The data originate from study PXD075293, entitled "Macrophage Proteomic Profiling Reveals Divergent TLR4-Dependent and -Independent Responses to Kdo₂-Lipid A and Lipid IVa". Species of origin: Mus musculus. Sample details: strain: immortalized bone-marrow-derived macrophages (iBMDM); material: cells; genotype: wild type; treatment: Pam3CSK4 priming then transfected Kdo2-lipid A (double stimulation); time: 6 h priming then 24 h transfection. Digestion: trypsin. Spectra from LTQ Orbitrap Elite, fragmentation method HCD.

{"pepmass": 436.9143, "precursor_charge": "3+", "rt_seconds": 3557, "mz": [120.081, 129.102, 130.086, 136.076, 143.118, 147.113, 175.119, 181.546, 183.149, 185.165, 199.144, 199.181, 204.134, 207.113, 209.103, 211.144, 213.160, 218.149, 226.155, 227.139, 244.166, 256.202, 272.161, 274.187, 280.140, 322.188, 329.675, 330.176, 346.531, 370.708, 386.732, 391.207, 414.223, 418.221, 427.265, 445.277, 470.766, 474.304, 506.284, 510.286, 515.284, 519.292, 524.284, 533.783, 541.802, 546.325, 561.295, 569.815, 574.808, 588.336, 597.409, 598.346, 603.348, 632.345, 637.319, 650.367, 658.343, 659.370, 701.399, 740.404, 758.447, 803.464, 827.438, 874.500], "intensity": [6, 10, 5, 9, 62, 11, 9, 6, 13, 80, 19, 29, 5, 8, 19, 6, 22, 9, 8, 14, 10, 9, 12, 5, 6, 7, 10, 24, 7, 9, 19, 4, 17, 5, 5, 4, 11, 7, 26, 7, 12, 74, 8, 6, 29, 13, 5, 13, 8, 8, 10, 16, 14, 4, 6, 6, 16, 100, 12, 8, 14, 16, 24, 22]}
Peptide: (cam)-LTPLSHEVISR
Match confidence: fair, 80%
Observed mass: 1307.721 Da
Ions assigned: 143.118 [a1]; 175.119 [y1]; 244.166 [a2]; 272.161 [b2]; 346.531 [y9+++]; 370.708 [y6++]; 414.223 [y7++]; 418.221 [b7++]; 470.766 [y8++]; 474.304 [y4]; 510.286 [y9-H2O++]; 519.292 [y9++]; 569.815 [y10++]; 603.348 [y5]; 740.404 [y6]; 827.438 [y7]